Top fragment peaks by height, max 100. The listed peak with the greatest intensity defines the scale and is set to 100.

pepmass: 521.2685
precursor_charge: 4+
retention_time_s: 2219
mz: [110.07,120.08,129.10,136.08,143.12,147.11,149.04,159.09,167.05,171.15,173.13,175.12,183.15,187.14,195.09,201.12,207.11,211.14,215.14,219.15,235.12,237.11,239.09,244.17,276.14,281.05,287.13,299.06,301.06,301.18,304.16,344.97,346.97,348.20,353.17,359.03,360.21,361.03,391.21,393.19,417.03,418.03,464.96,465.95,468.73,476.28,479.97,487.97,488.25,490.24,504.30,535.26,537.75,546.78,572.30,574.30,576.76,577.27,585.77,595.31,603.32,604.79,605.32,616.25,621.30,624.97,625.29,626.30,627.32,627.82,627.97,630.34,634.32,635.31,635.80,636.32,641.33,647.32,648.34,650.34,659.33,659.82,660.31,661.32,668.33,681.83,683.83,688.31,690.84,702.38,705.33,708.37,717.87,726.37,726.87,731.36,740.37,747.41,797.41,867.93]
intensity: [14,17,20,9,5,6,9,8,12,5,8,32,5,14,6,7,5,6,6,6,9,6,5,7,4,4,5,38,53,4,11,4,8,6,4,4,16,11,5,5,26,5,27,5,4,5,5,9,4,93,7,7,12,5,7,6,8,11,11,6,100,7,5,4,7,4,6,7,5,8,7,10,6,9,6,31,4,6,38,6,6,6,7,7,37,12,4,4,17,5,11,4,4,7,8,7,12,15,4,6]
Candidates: {"IPHGVSGVQDRM[+15.9949]SVIWER": "firm"}
Mods: oxidation on M12
Formula: C90H144N28O27S
Calculated monoisotopic mass: 2081.0476 Da
Precursor mass error: -1.3 ppm
Backbone bonds with an ion: 13 of 17
Protein: Dihydropyrimidinase-related protein 5 (DPYSL5, Q9BPU6)
Location: 344-361
Species: Homo sapiens
Order taken from the database: I1-P2, G4-V5, S6-G7, Q9-D10
Annotated peaks: imm. H 110.07, imm. W 159.09, y1 175.12, a2 183.15, internal HG 195.09, b2 211.14, internal PH 235.12, y3-NH3++ 237.11, y2-NH3 287.13, y2 304.16, b3 348.20, internal PHGV 391.21, y7++ 468.73, y3 490.24, b5 504.30, internal PHGVSG 535.26, y8++ 546.78, y4 603.32, b7-H2O 630.34, y10-CH4SO++ 636.32, b12++ 647.32, b7 648.34, y10-NH3++ 659.82, y10-NH3++ 13C 660.31, y10++ 668.33, b13-H2O++ 681.83, b13++ 690.84, y5 702.38, y11++ 717.87, b14-H2O++ 731.36, b14++ 740.37, b8 747.41, y15++ 867.93

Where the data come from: Source species: Homo sapiens. Proteolysis was carried out with trypsin. The data were collected using HCD fragmentation.